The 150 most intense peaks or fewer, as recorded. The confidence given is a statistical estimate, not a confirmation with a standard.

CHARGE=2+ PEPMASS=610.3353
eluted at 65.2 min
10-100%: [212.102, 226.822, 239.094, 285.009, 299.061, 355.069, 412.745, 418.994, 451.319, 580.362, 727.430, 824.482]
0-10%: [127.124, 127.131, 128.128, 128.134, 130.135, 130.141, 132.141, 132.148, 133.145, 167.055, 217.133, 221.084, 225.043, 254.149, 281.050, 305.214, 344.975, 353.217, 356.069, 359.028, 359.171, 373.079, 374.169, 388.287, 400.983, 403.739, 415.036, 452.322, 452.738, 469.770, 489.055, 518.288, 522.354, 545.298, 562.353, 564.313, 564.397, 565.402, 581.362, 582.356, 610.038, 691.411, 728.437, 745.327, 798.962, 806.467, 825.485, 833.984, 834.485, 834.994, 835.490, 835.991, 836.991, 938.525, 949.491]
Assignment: [Acetyl]-AAPNPFEK[TMTpro] (confidence 99%)
Modifications: acetylation on the N-terminus and a TMTpro tag on K8; Formula: C50[13C]7H87N11[15N]2O16; Precursor error: -0.7 ppm; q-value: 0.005; Protein: Iron-sulfur cluster carrier protein (mrp, Q6MNU8); Location: 2-9; Residues the ladder does not order: A1-A2
Fragment assignments: 127.124 = reporter; 127.131 = reporter; 128.128 = reporter; 128.134 = reporter; 130.135 = reporter; 130.141 = reporter; 132.141 = reporter; 132.148 = reporter; 133.145 = reporter; 254.149 = a3; 305.214 = intact tag; 359.171 = internal NPF; 374.169 = internal PFE; 403.739 = y4-H2O++; 412.745 = y4++; 451.319 = y1; 452.322 = y1 13C; 469.770 = y5++; 518.288 = y6++; 545.298 = y7-NH3++; 562.353 = y2-H2O; 580.362 = y2; 581.362 = y2 13C; 727.430 = y3; 728.437 = y3 13C; 806.467 = y4-H2O; 824.482 = y4; 825.485 = y4 13C; 938.525 = y5

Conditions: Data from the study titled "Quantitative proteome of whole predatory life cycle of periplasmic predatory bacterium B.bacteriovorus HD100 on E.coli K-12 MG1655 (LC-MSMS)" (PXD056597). Sample species: Bdellovibrio bacteriovorus HD100. Sample details: strain: HD100 and K-12 MG1655; material: cell pellet; genotype: wild type; medium: Ca/HEPES buffer. The protease used was trypsin. The measurements were made on Orbitrap Fusion Lumos.